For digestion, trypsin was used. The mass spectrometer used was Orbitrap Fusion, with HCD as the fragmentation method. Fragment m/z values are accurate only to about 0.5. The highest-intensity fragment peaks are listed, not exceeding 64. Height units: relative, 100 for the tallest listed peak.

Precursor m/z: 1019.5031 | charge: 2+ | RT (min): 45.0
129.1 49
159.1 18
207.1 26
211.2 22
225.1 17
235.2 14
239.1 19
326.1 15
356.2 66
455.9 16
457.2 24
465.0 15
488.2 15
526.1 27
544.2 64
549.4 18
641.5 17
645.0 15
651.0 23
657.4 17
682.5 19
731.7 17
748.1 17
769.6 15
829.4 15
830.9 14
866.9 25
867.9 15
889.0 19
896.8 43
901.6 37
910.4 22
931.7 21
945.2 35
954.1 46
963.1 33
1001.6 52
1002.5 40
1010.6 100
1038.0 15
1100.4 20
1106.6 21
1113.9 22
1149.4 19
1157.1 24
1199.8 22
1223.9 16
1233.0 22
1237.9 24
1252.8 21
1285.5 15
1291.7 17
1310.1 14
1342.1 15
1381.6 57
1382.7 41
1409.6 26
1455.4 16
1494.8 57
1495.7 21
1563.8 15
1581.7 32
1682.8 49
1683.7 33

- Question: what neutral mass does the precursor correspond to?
  By the relation M = (m/z − 1.00728) × 2, M is 2036.992 Da.

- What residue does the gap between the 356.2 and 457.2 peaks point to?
  The peaks are 101.0 apart, matching threonine (T) with residue mass 101.0.

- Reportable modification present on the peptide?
  No modification to report.

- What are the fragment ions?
  y3 +HSI 356.2 | y4 +T 457.2 | y5 +S 544.2 | y6 +I 657.4 | y9 +QSE 1001.6 | y11 +RQ 1285.5 | b2 +SF 235.2 | b11 1381.6 | b12 +I 1494.8 | b13 +S 1581.7 | b14 +T 1682.8 | b16 2+ +HS 954.1 | y14-H2O 2+ 829.4 | b13-H2O 1563.8 | a2 207.1 | parent-H2O 2+ 1010.6 | y9 isotope 1002.5 | b11 isotope 1382.7 | b12 isotope 1495.7 | b14 isotope 1683.7

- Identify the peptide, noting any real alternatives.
  SFQNYIRQQSEISTHSI (prob. 99%)